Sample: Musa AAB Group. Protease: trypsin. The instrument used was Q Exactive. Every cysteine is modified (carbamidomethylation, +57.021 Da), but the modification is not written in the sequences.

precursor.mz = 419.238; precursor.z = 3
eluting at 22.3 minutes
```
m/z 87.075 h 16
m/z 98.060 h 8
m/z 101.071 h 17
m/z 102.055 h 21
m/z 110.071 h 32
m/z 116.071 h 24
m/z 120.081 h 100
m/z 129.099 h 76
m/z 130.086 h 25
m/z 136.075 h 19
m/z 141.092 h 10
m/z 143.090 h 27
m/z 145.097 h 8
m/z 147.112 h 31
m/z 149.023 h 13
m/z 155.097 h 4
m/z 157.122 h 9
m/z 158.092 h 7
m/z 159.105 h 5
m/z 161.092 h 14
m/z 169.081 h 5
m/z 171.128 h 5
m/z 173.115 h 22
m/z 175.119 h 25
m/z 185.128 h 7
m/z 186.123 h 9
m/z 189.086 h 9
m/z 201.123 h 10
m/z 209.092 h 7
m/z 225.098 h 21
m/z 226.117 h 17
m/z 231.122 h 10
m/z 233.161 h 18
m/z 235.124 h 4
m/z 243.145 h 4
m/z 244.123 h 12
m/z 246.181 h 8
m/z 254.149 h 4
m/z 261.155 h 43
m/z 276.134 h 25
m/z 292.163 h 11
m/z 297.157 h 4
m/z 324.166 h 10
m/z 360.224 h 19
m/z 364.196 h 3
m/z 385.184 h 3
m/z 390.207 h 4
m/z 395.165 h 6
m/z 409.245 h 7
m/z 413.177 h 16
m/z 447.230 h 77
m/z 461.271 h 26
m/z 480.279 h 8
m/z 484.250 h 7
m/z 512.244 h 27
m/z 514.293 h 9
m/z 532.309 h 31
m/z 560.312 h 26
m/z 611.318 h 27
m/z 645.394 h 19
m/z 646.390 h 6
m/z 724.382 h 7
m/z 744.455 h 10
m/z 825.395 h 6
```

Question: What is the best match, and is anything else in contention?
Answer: STSHVVLATVNK (0.99)

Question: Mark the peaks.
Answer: 147.112 -> y1, 261.155 -> y2, 360.224 -> y3, 461.271 -> y4, 532.309 -> y5, 645.394 -> y6, 744.455 -> y7, 189.086 -> b2, 413.177 -> b4, 512.244 -> b5, 611.318 -> b6, 130.086 -> y1-NH3, 243.145 -> y2-H2O, 514.293 -> y5-H2O, 395.165 -> b4-H2O, 297.157 -> b6-H2O(2+), 161.092 -> a2, 385.184 -> a4, 484.250 -> a5, 324.166 -> int. SHV, 110.071 -> imm. H

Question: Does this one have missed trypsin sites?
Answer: None.

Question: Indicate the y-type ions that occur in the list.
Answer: y1, y2, y3, y4, y5, y6 and y7.